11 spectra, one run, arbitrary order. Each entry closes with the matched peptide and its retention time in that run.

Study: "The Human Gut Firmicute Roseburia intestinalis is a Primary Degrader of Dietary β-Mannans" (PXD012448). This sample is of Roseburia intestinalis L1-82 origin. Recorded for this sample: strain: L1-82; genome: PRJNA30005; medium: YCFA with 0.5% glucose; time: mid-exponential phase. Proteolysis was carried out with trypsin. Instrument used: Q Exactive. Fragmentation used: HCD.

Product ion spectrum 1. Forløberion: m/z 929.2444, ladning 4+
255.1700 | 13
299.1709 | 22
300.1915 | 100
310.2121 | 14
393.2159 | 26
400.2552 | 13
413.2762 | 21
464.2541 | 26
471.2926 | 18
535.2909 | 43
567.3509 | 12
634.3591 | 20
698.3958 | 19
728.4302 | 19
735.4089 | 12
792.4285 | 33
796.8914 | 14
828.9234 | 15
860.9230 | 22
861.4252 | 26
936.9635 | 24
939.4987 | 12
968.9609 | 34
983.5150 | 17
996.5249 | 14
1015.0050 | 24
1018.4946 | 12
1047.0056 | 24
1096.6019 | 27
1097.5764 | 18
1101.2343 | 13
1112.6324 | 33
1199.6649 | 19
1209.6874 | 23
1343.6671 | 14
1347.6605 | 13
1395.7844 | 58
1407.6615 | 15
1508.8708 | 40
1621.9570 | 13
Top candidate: SVLLTAEELRSPVILGVSEGAGKYM(ox)TGFGTVAAM(ox)VK
Certainty: 0.99
Runners-up: none in contention
Peak assignments:
255.1700 | 13 <n/a>
299.1709 | 22 <n/a>
300.1915 | 100 <b3>
310.2121 | 14 <internal PVI>
393.2159 | 26 <y3>
400.2552 | 13 <y4-CH4SO>
413.2762 | 21 <b4>
464.2541 | 26 <y4>
471.2926 | 18 <y5-CH4SO>
535.2909 | 43 <y5>
567.3509 | 12 <b6-H2O>
634.3591 | 20 <y6>
698.3958 | 19 <b13(2+)>
728.4302 | 19 <y8-CH4SO>
735.4089 | 12 <y7>
792.4285 | 33 <y8>
796.8914 | 14 <y15(2+)>
828.9234 | 15 <y17-CH4SO(2+)>
860.9230 | 22 <y17(2+)>
861.4252 | 26 <y17(2+) isotope>
936.9635 | 24 <y19-CH4SO(2+)>
939.4987 | 12 <y9>
968.9609 | 34 <y19(2+)>
983.5150 | 17 <n/a>
996.5249 | 14 <y10>
1015.0050 | 24 <y21-CH4SO(2+)>
1018.4946 | 12 <y20(2+)>
1047.0056 | 24 <y21(2+)>
1096.6019 | 27 <n/a>
1097.5764 | 18 <n/a>
1101.2343 | 13 <y32(3+)>
1112.6324 | 33 <b10>
1199.6649 | 19 <b11>
1209.6874 | 23 <n/a>
1343.6671 | 14 <y13-CH4SO>
1347.6605 | 13 <n/a>
1395.7844 | 58 <b13>
1407.6615 | 15 <y13>
1508.8708 | 40 <b14>
1621.9570 | 13 <b15>
Retention time: 47.6 min

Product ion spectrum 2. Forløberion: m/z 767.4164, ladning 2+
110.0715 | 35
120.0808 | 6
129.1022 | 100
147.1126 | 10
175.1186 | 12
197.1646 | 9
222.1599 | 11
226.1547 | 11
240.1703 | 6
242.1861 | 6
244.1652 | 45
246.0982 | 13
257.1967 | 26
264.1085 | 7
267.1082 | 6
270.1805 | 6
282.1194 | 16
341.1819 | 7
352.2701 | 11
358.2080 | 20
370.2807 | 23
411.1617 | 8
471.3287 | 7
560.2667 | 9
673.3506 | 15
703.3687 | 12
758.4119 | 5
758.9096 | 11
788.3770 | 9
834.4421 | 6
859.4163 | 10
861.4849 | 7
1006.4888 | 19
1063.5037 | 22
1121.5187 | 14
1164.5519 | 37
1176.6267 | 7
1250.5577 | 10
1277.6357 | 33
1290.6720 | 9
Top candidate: KKITGFADLSDNPK
Certainty: 0.99
Runners-up: none in contention
Peak assignments:
110.0715 | 35 <n/a>
120.0808 | 6 <immonium F>
129.1022 | 100 <y1-H2O>
147.1126 | 10 <y1>
175.1186 | 12 <n/a>
197.1646 | 9 <n/a>
222.1599 | 11 <n/a>
226.1547 | 11 <y2-H2O>
240.1703 | 6 <b2-NH3>
242.1861 | 6 <internal KI>
244.1652 | 45 <y2>
246.0982 | 13 <n/a>
257.1967 | 26 <b2>
264.1085 | 7 <n/a>
267.1082 | 6 <n/a>
270.1805 | 6 <n/a>
282.1194 | 16 <n/a>
341.1819 | 7 <y3-NH3>
352.2701 | 11 <b3-H2O>
358.2080 | 20 <y3>
370.2807 | 23 <b3>
411.1617 | 8 <n/a>
471.3287 | 7 <b4>
560.2667 | 9 <y5>
673.3506 | 15 <y6>
703.3687 | 12 <y13(2+)>
758.4119 | 5 <prec-H2O(2+)>
758.9096 | 11 <prec-NH3(2+)>
788.3770 | 9 <y7>
834.4421 | 6 <n/a>
859.4163 | 10 <y8>
861.4849 | 7 <b8>
1006.4888 | 19 <y9>
1063.5037 | 22 <y10>
1121.5187 | 14 <n/a>
1164.5519 | 37 <y11>
1176.6267 | 7 <b11>
1250.5577 | 10 <n/a>
1277.6357 | 33 <y12>
1290.6720 | 9 <b12>
Retention time: 16.8 min

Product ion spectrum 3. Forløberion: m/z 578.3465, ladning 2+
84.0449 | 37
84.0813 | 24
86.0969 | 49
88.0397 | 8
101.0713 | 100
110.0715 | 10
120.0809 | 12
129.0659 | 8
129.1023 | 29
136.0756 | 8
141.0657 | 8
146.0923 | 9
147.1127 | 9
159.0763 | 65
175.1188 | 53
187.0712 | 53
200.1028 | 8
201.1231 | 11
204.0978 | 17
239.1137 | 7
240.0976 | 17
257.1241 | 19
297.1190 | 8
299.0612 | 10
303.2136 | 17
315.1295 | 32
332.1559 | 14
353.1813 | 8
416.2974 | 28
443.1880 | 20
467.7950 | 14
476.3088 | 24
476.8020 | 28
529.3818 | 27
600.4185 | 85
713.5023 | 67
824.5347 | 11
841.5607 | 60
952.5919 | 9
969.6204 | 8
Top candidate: DAQQLAIIKR
Certainty: 0.99
Runners-up: none in contention
Peak assignments:
84.0449 | 37 <immonium Q-NH3>
84.0813 | 24 <immonium K-NH3>
86.0969 | 49 <immonium L/I>
88.0397 | 8 <a1>
101.0713 | 100 <immonium Q>
110.0715 | 10 <n/a>
120.0809 | 12 <n/a>
129.0659 | 8 <n/a>
129.1023 | 29 <n/a>
136.0756 | 8 <n/a>
141.0657 | 8 <n/a>
146.0923 | 9 <n/a>
147.1127 | 9 <n/a>
159.0763 | 65 <a2>
175.1188 | 53 <y1>
187.0712 | 53 <b2>
200.1028 | 8 <internal AQ>
201.1231 | 11 <n/a>
204.0978 | 17 <n/a>
239.1137 | 7 <n/a>
240.0976 | 17 <n/a>
257.1241 | 19 <internal QQ>
297.1190 | 8 <b3-H2O>
299.0612 | 10 <n/a>
303.2136 | 17 <y2>
315.1295 | 32 <b3>
332.1559 | 14 <n/a>
353.1813 | 8 <n/a>
416.2974 | 28 <y3>
443.1880 | 20 <b4>
467.7950 | 14 <n/a>
476.3088 | 24 <n/a>
476.8020 | 28 <y8-NH3(2+)>
529.3818 | 27 <y4>
600.4185 | 85 <y5>
713.5023 | 67 <y6>
824.5347 | 11 <y7-NH3>
841.5607 | 60 <y7>
952.5919 | 9 <y8-NH3>
969.6204 | 8 <y8>
Retention time: 19.5 min

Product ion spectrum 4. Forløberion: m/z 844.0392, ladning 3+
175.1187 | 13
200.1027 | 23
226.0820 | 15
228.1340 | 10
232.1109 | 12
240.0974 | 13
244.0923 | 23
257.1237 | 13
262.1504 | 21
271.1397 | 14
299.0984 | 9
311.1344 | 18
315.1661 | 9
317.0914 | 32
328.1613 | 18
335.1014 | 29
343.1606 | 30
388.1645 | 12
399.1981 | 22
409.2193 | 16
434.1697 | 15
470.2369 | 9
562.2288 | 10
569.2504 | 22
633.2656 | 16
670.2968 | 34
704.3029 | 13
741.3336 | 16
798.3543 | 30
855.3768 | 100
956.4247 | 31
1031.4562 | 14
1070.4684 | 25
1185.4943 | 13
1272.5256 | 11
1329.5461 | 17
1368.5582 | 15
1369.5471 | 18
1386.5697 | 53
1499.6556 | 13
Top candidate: SSC(cam)VQAAQQALGGSDNTGGATC(cam)FSR
Certainty: 0.99
Runners-up: none in contention
Peak assignments:
175.1187 | 13 <y1>
200.1027 | 23 <internal QA>
226.0820 | 15 <n/a>
228.1340 | 10 <internal VQ>
232.1109 | 12 <n/a>
240.0974 | 13 <n/a>
244.0923 | 23 <n/a>
257.1237 | 13 <internal QQ>
262.1504 | 21 <y2>
271.1397 | 14 <internal QAA>
299.0984 | 9 <n/a>
311.1344 | 18 <n/a>
315.1661 | 9 <internal LGGS>
317.0914 | 32 <b3-H2O>
328.1613 | 18 <internal AQQ>
335.1014 | 29 <b3>
343.1606 | 30 <n/a>
388.1645 | 12 <internal C(cam)VQ>
399.1981 | 22 <internal QAAQ>
409.2193 | 16 <y3>
434.1697 | 15 <b4>
470.2369 | 9 <n/a>
562.2288 | 10 <b5>
569.2504 | 22 <y4>
633.2656 | 16 <b6>
670.2968 | 34 <y5>
704.3029 | 13 <b7>
741.3336 | 16 <y6>
798.3543 | 30 <y7>
855.3768 | 100 <y8>
956.4247 | 31 <y9>
1031.4562 | 14 <b10>
1070.4684 | 25 <y10>
1185.4943 | 13 <y11>
1272.5256 | 11 <y12>
1329.5461 | 17 <y13>
1368.5582 | 15 <y14-H2O>
1369.5471 | 18 <y14-NH3>
1386.5697 | 53 <y14>
1499.6556 | 13 <y15>
Retention time: 27.7 min

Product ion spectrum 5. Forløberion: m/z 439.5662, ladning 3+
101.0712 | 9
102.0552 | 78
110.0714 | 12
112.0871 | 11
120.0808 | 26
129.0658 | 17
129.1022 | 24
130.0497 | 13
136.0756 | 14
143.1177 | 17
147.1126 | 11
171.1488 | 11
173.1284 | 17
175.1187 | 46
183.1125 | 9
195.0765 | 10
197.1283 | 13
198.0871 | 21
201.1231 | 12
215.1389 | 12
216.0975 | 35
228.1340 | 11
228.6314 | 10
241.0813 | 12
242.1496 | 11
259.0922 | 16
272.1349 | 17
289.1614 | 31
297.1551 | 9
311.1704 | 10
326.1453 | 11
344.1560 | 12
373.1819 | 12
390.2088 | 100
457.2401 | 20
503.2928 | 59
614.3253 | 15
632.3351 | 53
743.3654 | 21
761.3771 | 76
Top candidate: AGINTVEELTNR
Certainty: 0.99
Runners-up: none in contention
Peak assignments:
101.0712 | 9 <a2>
102.0552 | 78 <immonium E>
110.0714 | 12 <n/a>
112.0871 | 11 <immonium R-NH3>
120.0808 | 26 <n/a>
129.0658 | 17 <b2>
129.1022 | 24 <n/a>
130.0497 | 13 <n/a>
136.0756 | 14 <n/a>
143.1177 | 17 <n/a>
147.1126 | 11 <n/a>
171.1488 | 11 <n/a>
173.1284 | 17 <internal TV-CO>
175.1187 | 46 <y1>
183.1125 | 9 <internal TV-H2O>
195.0765 | 10 <n/a>
197.1283 | 13 <internal LT-H2O>
198.0871 | 21 <internal NT-H2O>
201.1231 | 12 <internal TV>
215.1389 | 12 <internal LT>
216.0975 | 35 <internal NT>
228.1340 | 11 <internal IN>
228.6314 | 10 <n/a>
241.0813 | 12 <internal EE-H2O>
242.1496 | 11 <b3>
259.0922 | 16 <internal EE>
272.1349 | 17 <y2-NH3>
289.1614 | 31 <y2>
297.1551 | 9 <n/a>
311.1704 | 10 <n/a>
326.1453 | 11 <n/a>
344.1560 | 12 <n/a>
373.1819 | 12 <y3-NH3>
390.2088 | 100 <y3>
457.2401 | 20 <b5>
503.2928 | 59 <y4>
614.3253 | 15 <y5-H2O>
632.3351 | 53 <y5>
743.3654 | 21 <y6-H2O>
761.3771 | 76 <y6>
Retention time: 27.2 min

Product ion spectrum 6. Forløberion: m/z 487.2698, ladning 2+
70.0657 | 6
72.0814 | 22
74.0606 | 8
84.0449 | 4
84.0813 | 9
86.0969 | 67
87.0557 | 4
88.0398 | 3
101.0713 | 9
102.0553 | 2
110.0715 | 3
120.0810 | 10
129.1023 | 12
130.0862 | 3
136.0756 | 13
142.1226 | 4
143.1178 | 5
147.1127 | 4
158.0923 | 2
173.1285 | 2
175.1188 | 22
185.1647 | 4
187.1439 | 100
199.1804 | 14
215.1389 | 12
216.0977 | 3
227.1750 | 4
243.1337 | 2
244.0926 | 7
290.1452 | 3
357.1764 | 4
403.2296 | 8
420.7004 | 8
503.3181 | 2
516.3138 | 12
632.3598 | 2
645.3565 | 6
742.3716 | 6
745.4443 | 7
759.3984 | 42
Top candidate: TINEIIDR
Certainty: 0.99
Runners-up: none in contention
Peak assignments:
70.0657 | 6 <n/a>
72.0814 | 22 <n/a>
74.0606 | 8 <a1>
84.0449 | 4 <immonium E-H2O>
84.0813 | 9 <n/a>
86.0969 | 67 <immonium L/I>
87.0557 | 4 <immonium N>
88.0398 | 3 <immonium D>
101.0713 | 9 <n/a>
102.0553 | 2 <immonium E>
110.0715 | 3 <n/a>
120.0810 | 10 <n/a>
129.1023 | 12 <n/a>
130.0862 | 3 <n/a>
136.0756 | 13 <n/a>
142.1226 | 4 <n/a>
143.1178 | 5 <n/a>
147.1127 | 4 <n/a>
158.0923 | 2 <y1-NH3>
173.1285 | 2 <n/a>
175.1188 | 22 <y1>
185.1647 | 4 <n/a>
187.1439 | 100 <a2>
199.1804 | 14 <internal II-CO>
215.1389 | 12 <b2>
216.0977 | 3 <internal NE-CO>
227.1750 | 4 <internal II>
243.1337 | 2 <internal EI>
244.0926 | 7 <internal NE>
290.1452 | 3 <y2>
357.1764 | 4 <internal INE>
403.2296 | 8 <y3>
420.7004 | 8 <n/a>
503.3181 | 2 <n/a>
516.3138 | 12 <y4>
632.3598 | 2 <n/a>
645.3565 | 6 <y5>
742.3716 | 6 <y6-NH3>
745.4443 | 7 <n/a>
759.3984 | 42 <y6>
Retention time: 21.7 min

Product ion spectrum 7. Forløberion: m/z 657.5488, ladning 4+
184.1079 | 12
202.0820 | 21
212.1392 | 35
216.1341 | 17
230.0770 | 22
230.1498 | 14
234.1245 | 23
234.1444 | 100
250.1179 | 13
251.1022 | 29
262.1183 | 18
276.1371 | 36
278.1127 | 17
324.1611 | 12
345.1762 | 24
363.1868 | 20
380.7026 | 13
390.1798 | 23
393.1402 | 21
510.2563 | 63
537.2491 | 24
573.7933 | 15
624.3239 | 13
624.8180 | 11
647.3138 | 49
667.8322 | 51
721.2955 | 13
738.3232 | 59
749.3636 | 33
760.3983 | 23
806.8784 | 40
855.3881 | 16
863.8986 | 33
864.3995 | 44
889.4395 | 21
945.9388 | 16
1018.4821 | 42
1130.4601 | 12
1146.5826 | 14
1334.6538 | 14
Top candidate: M(ox)KNFSNYNDYSTKEELHFESK
Certainty: 0.99
Runners-up: none in contention
Peak assignments:
184.1079 | 12 <n/a>
202.0820 | 21 <internal SN>
212.1392 | 35 <b2-CH4SO>
216.1341 | 17 <y2-H2O>
230.0770 | 22 <internal ND>
230.1498 | 14 <internal TK>
234.1245 | 23 <internal NF-CO>
234.1444 | 100 <y2>
250.1179 | 13 <internal NY-CO>
251.1022 | 29 <internal YS>
262.1183 | 18 <internal NF>
276.1371 | 36 <b2>
278.1127 | 17 <internal NY>
324.1611 | 12 <y5(2+)>
345.1762 | 24 <y3-H2O>
363.1868 | 20 <y3>
380.7026 | 13 <y6(2+)>
390.1798 | 23 <b3>
393.1402 | 21 <internal YND>
510.2563 | 63 <y4>
537.2491 | 24 <b4>
573.7933 | 15 <y9(2+)>
624.3239 | 13 <n/a>
624.8180 | 11 <n/a>
647.3138 | 49 <y5>
667.8322 | 51 <y11(2+)>
721.2955 | 13 <b6-NH3>
738.3232 | 59 <b6>
749.3636 | 33 <y12(2+)>
760.3983 | 23 <y6>
806.8784 | 40 <y13(2+)>
855.3881 | 16 <y14-NH3(2+)>
863.8986 | 33 <y14(2+)>
864.3995 | 44 <y14(2+) isotope>
889.4395 | 21 <y7>
945.9388 | 16 <n/a>
1018.4821 | 42 <y8>
1130.4601 | 12 <b9>
1146.5826 | 14 <y9>
1334.6538 | 14 <y11>
Retention time: 18.9 min

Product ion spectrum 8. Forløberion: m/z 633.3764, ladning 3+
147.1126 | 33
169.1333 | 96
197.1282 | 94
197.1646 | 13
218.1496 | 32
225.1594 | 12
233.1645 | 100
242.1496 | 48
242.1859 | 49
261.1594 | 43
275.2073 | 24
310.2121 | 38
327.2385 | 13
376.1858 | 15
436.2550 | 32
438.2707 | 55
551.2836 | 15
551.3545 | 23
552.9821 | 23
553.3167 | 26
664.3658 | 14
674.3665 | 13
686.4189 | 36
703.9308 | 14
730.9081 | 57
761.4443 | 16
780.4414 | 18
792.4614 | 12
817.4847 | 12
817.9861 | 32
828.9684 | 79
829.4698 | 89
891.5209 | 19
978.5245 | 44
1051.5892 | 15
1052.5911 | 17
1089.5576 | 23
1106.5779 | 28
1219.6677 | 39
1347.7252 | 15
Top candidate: LKPVLQIQGEKLDAFAK
Certainty: 0.99
Runners-up: none in contention
Peak assignments:
147.1126 | 33 <y1>
169.1333 | 96 <n/a>
197.1282 | 94 <n/a>
197.1646 | 13 <n/a>
218.1496 | 32 <y2>
225.1594 | 12 <b2-NH3>
233.1645 | 100 <n/a>
242.1496 | 48 <n/a>
242.1859 | 49 <b2>
261.1594 | 43 <n/a>
275.2073 | 24 <n/a>
310.2121 | 38 <internal PVL>
327.2385 | 13 <n/a>
376.1858 | 15 <n/a>
436.2550 | 32 <y4>
438.2707 | 55 <internal PVLQ>
551.2836 | 15 <y5>
551.3545 | 23 <internal PVLQI>
552.9821 | 23 <y15(3+)>
553.3167 | 26 <y15(3+) isotope>
664.3658 | 14 <y6>
674.3665 | 13 <y12(2+)>
686.4189 | 36 <n/a>
703.9308 | 14 <n/a>
730.9081 | 57 <y13(2+)>
761.4443 | 16 <n/a>
780.4414 | 18 <y14(2+)>
792.4614 | 12 <y7>
817.4847 | 12 <n/a>
817.9861 | 32 <n/a>
828.9684 | 79 <y15(2+)>
829.4698 | 89 <y15(2+) isotope>
891.5209 | 19 <n/a>
978.5245 | 44 <y9>
1051.5892 | 15 <n/a>
1052.5911 | 17 <n/a>
1089.5576 | 23 <y10-NH3>
1106.5779 | 28 <y10>
1219.6677 | 39 <y11>
1347.7252 | 15 <y12>
Retention time: 30.0 min

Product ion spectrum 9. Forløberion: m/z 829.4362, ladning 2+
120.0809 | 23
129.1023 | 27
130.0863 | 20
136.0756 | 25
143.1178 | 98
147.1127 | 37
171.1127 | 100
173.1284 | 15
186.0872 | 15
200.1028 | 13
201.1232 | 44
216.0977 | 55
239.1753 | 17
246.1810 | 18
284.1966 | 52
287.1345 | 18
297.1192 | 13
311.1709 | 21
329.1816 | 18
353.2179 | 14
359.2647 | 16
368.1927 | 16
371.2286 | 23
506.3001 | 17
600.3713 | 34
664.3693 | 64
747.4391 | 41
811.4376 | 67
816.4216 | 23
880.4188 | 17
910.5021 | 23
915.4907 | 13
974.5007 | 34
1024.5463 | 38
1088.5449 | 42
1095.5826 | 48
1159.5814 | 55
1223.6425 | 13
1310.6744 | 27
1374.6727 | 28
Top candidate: GILSQANYFGTM(ox)LVK
Certainty: 0.99
Runners-up: none in contention
Peak assignments:
120.0809 | 23 <immonium F>
129.1023 | 27 <y1-H2O>
130.0863 | 20 <y1-NH3>
136.0756 | 25 <immonium Y>
143.1178 | 98 <a2>
147.1127 | 37 <y1>
171.1127 | 100 <b2>
173.1284 | 15 <internal LS-CO>
186.0872 | 15 <internal AN>
200.1028 | 13 <internal QA>
201.1232 | 44 <internal LS>
216.0977 | 55 <internal SQ>
239.1753 | 17 <n/a>
246.1810 | 18 <y2>
284.1966 | 52 <b3>
287.1345 | 18 <internal SQA>
297.1192 | 13 <n/a>
311.1709 | 21 <internal LSQ-H2O>
329.1816 | 18 <internal LSQ>
353.2179 | 14 <b4-H2O>
359.2647 | 16 <y3>
368.1927 | 16 <n/a>
371.2286 | 23 <b4>
506.3001 | 17 <y4>
600.3713 | 34 <y6-CH4SO>
664.3693 | 64 <y6>
747.4391 | 41 <y7-CH4SO>
811.4376 | 67 <y7>
816.4216 | 23 <n/a>
880.4188 | 17 <n/a>
910.5021 | 23 <y8-CH4SO>
915.4907 | 13 <n/a>
974.5007 | 34 <y8>
1024.5463 | 38 <y9-CH4SO>
1088.5449 | 42 <y9>
1095.5826 | 48 <y10-CH4SO>
1159.5814 | 55 <y10>
1223.6425 | 13 <y11-CH4SO>
1310.6744 | 27 <y12-CH4SO>
1374.6727 | 28 <y12>
Retention time: 43.7 min

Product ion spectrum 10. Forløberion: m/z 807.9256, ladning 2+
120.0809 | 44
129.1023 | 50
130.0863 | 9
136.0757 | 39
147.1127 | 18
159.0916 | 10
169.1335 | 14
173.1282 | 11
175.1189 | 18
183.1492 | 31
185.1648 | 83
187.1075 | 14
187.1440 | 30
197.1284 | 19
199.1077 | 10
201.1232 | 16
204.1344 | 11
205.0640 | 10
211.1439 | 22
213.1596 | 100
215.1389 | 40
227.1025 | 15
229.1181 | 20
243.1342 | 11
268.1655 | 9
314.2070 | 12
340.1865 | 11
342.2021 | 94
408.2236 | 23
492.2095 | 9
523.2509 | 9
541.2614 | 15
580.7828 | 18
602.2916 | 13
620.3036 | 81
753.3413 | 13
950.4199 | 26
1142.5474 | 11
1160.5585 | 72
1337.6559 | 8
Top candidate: LVELPLGSGEPDGFGK
Certainty: 0.99
Runners-up: none in contention
Peak assignments:
120.0809 | 44 <immonium F>
129.1023 | 50 <y1-H2O>
130.0863 | 9 <y1-NH3>
136.0757 | 39 <n/a>
147.1127 | 18 <y1>
159.0916 | 10 <n/a>
169.1335 | 14 <n/a>
173.1282 | 11 <n/a>
175.1189 | 18 <n/a>
183.1492 | 31 <internal LP-CO>
185.1648 | 83 <a2>
187.1075 | 14 <y2-NH3>
187.1440 | 30 <n/a>
197.1284 | 19 <n/a>
199.1077 | 10 <internal EP-CO>
201.1232 | 16 <internal VE-CO>
204.1344 | 11 <y2>
205.0640 | 10 <n/a>
211.1439 | 22 <internal LP>
213.1596 | 100 <b2>
215.1389 | 40 <internal EL-CO>
227.1025 | 15 <internal EP>
229.1181 | 20 <internal VE>
243.1342 | 11 <internal EL>
268.1655 | 9 <internal PLG>
314.2070 | 12 <a3>
340.1865 | 11 <internal ELP>
342.2021 | 94 <b3>
408.2236 | 23 <y4>
492.2095 | 9 <n/a>
523.2509 | 9 <y5>
541.2614 | 15 <internal PLGSGE>
580.7828 | 18 <y12(2+)>
602.2916 | 13 <y6-H2O>
620.3036 | 81 <y6>
753.3413 | 13 <n/a>
950.4199 | 26 <y10>
1142.5474 | 11 <y12-H2O>
1160.5585 | 72 <y12>
1337.6559 | 8 <n/a>
Retention time: 43.4 min

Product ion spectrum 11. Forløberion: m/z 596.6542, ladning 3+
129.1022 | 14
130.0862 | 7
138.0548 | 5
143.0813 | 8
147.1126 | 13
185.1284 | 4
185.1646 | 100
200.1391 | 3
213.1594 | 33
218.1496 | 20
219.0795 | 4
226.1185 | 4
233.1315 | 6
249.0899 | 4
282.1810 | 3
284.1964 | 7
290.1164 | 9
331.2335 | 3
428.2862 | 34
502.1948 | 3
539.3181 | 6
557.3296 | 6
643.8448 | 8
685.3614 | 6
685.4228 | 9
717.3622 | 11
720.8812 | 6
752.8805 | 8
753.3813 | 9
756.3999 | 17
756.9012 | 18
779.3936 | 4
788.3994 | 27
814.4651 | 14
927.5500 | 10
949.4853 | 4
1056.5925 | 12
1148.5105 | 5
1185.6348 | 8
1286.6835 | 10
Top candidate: VIAAM(ox)TEEIEKEPLAK
Certainty: 0.99
Runners-up: none in contention
Peak assignments:
129.1022 | 14 <y1-H2O>
130.0862 | 7 <y1-NH3>
138.0548 | 5 <n/a>
143.0813 | 8 <internal AA>
147.1126 | 13 <y1>
185.1284 | 4 <internal IA>
185.1646 | 100 <a2>
200.1391 | 3 <y2-H2O>
213.1594 | 33 <b2>
218.1496 | 20 <y2>
219.0795 | 4 <internal AM(ox)>
226.1185 | 4 <n/a>
233.1315 | 6 <n/a>
249.0899 | 4 <internal M(ox)T>
282.1810 | 3 <internal PLA>
284.1964 | 7 <b3>
290.1164 | 9 <internal AAM(ox)>
331.2335 | 3 <y3>
428.2862 | 34 <y4>
502.1948 | 3 <n/a>
539.3181 | 6 <y5-H2O>
557.3296 | 6 <y5>
643.8448 | 8 <y11(2+)>
685.3614 | 6 <y12-CH4SO(2+)>
685.4228 | 9 <y6>
717.3622 | 11 <y12(2+)>
720.8812 | 6 <y13-CH4SO(2+)>
752.8805 | 8 <y13(2+)>
753.3813 | 9 <y13(2+) isotope>
756.3999 | 17 <y14-CH4SO(2+)>
756.9012 | 18 <y14-CH4SO(2+) isotope>
779.3936 | 4 <y14-H2O(2+)>
788.3994 | 27 <y14(2+)>
814.4651 | 14 <y7>
927.5500 | 10 <y8>
949.4853 | 4 <n/a>
1056.5925 | 12 <y9>
1148.5105 | 5 <n/a>
1185.6348 | 8 <y10>
1286.6835 | 10 <y11>
Retention time: 21.3 min